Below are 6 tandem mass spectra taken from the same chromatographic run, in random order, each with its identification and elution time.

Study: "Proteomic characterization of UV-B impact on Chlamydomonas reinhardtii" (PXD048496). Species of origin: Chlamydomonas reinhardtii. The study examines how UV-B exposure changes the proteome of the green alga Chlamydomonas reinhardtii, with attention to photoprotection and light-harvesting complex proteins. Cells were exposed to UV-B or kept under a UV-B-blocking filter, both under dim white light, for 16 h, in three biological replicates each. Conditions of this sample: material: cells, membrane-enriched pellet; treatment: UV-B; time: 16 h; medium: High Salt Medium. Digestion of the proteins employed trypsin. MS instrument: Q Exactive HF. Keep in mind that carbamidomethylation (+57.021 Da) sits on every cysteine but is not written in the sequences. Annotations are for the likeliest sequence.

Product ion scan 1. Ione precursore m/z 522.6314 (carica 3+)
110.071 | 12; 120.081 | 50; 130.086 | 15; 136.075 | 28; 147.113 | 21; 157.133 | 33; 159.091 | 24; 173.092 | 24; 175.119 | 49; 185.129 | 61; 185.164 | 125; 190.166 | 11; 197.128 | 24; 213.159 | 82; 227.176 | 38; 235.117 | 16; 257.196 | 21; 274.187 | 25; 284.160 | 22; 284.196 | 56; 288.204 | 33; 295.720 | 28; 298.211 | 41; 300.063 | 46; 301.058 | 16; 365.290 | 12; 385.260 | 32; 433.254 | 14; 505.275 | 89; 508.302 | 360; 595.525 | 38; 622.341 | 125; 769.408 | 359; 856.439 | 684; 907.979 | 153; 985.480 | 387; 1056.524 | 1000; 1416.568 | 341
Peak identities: y1 +R 175.119, y2 +V 274.187, y4 +PH 508.302, y5 +N 622.341, y6 +F 769.408, y7 +S 856.439, y8 +E 985.480, y9 +A 1056.524, b2 +IV 213.159, b3 +A 284.196, a2 185.164, int AL-CO 157.133, int AL 185.129, int LL 227.176, int PH 235.117, int ALL 298.211, immonium H 110.071, immonium F 120.081
Matches: {"IVALLAESFNPHVR": "99%"}
Retention time: 54.8 min

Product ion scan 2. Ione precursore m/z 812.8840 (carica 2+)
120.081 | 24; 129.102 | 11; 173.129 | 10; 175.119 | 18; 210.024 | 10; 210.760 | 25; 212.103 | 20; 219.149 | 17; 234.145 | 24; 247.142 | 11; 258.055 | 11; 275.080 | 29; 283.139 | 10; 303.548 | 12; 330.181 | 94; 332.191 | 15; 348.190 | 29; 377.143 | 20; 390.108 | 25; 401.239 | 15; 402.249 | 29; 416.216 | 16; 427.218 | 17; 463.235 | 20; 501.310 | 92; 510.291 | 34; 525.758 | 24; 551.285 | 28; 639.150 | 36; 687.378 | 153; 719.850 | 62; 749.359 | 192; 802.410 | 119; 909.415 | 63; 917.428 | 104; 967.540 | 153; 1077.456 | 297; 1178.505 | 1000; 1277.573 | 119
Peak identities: y1 +R 175.119, y3 +IN 402.249, y4 +V 501.310, y6 +AD 687.378, y7 +D 802.410, y8 +D 917.428, y9 +C 1077.456, y10 +T 1178.505, y11 +V 1277.573, b3 +VTF 348.190, b3-H2O 330.181, a2 173.129, int FV-CO 219.149, int FV 247.142, immonium F 120.081
Matches: {"VTFVTCDDADVINR": "99%"}
Retention time: 34.3 min

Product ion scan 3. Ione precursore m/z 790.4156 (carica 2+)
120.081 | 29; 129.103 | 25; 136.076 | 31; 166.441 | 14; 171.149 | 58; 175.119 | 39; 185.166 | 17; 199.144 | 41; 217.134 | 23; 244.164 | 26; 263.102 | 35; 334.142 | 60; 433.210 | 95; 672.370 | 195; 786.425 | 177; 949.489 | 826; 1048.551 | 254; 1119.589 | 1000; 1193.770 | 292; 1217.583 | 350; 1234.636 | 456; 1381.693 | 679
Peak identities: y1 +R 175.119, y5 672.370, y6 +N 786.425, y7 +Y 949.489, y8 +V 1048.551, y9 +A 1119.589, y10 +D 1234.636, y11 +F 1381.693, b2 +VV 199.144, y10-NH3 1217.583, a2 171.149, int FD 263.102, int FDA 334.142, int VFDA 433.210, immonium F 120.081, immonium Y 136.076
Matches: {"VVFDAVYNPLWTR": "99%"}
Retention time: 78.4 min

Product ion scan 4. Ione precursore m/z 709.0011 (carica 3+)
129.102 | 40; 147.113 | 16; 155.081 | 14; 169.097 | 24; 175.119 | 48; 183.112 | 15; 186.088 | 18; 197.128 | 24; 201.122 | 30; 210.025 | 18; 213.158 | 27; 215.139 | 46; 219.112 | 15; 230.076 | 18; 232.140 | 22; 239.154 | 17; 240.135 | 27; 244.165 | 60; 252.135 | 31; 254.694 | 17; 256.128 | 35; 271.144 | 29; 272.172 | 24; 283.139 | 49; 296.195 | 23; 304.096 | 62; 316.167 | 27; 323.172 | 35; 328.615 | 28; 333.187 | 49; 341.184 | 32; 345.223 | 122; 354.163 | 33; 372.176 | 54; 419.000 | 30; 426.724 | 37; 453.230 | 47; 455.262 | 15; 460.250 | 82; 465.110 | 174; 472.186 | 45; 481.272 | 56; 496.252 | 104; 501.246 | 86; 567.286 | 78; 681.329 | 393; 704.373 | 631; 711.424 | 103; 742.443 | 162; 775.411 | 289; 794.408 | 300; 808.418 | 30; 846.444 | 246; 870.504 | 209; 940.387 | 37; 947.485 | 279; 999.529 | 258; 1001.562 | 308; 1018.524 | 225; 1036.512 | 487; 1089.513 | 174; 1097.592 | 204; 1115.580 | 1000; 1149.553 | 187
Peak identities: y1 +R 175.119, y2 +G 232.140, y3 +T 333.187, y4 +Y 496.252, y5 +A 567.286, y6 +N 681.329, y7 +L 794.408, y10 +GGQ 1036.512, b3 +ELE 372.176, b3-H2O 354.163, b4-H2O 453.230, a2 215.139
Matches: {"ELEVEVENM(ox)GGQLNAYTGR": "99%"}
Retention time: 38.1 min

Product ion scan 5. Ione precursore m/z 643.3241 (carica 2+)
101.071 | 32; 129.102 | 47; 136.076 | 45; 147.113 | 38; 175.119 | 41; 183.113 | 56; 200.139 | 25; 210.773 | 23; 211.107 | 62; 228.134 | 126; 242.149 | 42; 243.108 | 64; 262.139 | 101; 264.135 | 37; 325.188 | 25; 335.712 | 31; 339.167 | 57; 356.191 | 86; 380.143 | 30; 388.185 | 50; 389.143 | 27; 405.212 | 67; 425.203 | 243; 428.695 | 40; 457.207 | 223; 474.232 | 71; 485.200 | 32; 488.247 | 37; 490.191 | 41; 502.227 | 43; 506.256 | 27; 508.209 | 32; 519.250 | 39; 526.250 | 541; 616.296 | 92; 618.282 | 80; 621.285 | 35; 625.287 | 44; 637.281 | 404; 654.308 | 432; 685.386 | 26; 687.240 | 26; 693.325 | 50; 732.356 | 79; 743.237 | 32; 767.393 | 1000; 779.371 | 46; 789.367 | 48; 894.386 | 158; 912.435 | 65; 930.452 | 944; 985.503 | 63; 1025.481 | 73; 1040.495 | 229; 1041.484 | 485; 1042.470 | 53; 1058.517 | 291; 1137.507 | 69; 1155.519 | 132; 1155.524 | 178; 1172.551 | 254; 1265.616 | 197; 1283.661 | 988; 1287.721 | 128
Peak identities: y1 +K 147.113, y2 +D 262.139, y3 +Y 425.203, y4 +T 526.250, y5 +Q 654.308, y6 +L 767.393, y7 +Y 930.452, y8 +Q 1058.517, y9 +N 1172.551, b2 +LN 228.134, b3 +Q 356.191, b4 +Y 519.250, y1-H2O 129.102, y5-NH3 637.281, y7-H2O 912.435, y8-H2O 1040.495, y8-NH3 1041.484, y9-NH3 1155.524, b2-NH3 211.107, b3-NH3 339.167, b4-NH3 502.227, a2 200.139, int LQ 242.149, int NQ 243.108, int TYD 380.143, int QYL 405.212, int YLQT 506.256, immonium Q 101.071, immonium Y 136.076
Matches: {"LNQYLQTYDK": "99%"}
Retention time: 18.9 min

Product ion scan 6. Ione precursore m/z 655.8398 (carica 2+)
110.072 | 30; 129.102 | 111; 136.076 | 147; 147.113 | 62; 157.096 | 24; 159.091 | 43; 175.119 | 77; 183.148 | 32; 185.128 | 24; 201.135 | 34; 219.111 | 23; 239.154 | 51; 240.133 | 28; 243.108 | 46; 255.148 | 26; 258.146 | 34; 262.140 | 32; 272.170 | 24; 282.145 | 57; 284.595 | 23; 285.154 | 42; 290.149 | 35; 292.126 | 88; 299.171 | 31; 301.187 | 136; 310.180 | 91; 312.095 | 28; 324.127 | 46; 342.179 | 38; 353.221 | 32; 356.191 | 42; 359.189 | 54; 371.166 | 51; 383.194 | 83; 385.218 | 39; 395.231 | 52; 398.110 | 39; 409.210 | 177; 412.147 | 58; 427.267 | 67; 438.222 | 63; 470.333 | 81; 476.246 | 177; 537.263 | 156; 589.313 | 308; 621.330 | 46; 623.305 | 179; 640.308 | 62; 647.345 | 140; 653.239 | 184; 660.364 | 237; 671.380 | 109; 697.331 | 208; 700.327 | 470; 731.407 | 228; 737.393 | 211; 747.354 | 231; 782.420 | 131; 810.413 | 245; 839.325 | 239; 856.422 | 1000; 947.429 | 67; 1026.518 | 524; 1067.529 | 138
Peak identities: y1 +K 147.113, y2 +D 262.140, y3 +F 409.210, y4 +Q 537.263, y5 +Y 700.327, y7 +GV 856.422, y9 +GL 1026.518, b2 +VG 157.096, b3 +Q 285.154, b4 +G 342.179, y8-H2O^2 476.246, a2 129.102, int GQG 243.108, int QGL 299.171, int GQGL 356.191, immonium Y 136.076
Matches: {"VGQGLGVYQFDK": "99%"}
Retention time: 34.2 min